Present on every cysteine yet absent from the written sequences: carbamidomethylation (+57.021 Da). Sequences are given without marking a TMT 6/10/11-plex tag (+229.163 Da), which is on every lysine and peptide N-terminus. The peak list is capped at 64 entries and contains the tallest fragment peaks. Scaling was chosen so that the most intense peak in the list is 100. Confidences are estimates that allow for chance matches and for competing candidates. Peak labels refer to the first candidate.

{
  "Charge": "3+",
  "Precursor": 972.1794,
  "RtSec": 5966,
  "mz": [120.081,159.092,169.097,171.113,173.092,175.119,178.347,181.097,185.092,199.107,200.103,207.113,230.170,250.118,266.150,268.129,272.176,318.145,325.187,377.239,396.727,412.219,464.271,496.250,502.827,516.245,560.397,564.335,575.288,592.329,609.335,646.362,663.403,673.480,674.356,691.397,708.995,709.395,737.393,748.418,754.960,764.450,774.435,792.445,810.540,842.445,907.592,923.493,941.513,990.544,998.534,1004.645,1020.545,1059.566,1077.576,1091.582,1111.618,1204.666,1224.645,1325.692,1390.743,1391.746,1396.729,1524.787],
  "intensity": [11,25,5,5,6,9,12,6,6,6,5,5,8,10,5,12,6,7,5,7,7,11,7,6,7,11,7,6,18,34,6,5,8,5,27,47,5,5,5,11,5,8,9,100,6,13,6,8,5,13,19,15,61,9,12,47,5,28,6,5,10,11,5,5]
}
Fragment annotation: 175.119 (y(1)), 496.250 (y(4)), 609.335 (y(5)), 737.393 (y(6)), 923.493 (y(8)), 1020.545 (y(9)), 1091.582 (y(10)), 1204.666 (y(11)), 1390.743 (y(12)), 377.239 (b(1)), 464.271 (b(2)), 592.329 (b(3)), 691.397 (b(4)), 792.445 (b(5)), 990.544 (b(7)), 1077.576 (b(8)), 1224.645 (b(9)), 1325.692 (b(10)), 1396.729 (b(11)), 1524.787 (b(12)), 774.435 (b(5)-H2O), 1059.566 (b(8)-H2O), 564.335 (a(3)), 663.403 (a(4)), 764.450 (a(5)), 169.097 (int. AP), 171.113 (int. TP-CO), 173.092 (int. TA), 181.097 (int. TP-H2O), 185.092 (int. PS), 199.107 (int. TP), 200.103 (int. AQ), 412.219 (int. PSVQ), 120.081 (imm(F)), 159.092 (imm(W)), 230.170 (tag ion), 1391.746 (y(12) 13C)
Top hit: FSQVTPTSFTAQWIAPSVQLTGYR (99%)
PTMs: only the fixed ones | Calculated mass: 2913.5228 Da | Mass error: -2.2 ppm | Explained intensity: 70% | Bonds covered: 19 of 23 | Measured neutral mass: 2913.516 Da | Stretches of unproven order: P6-T7, S17-V18, T21-Y23

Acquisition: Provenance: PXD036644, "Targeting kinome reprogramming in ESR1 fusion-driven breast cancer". Species in the dataset: Homo sapiens and Mus musculus. Experimental condition: material: patient-derived xenograft tumor; clinical group: ER-positive breast cancer; fraction: 05. The digesting enzyme was trypsin. The mass spectrometer used was LTQ Orbitrap, with HCD as the fragmentation method.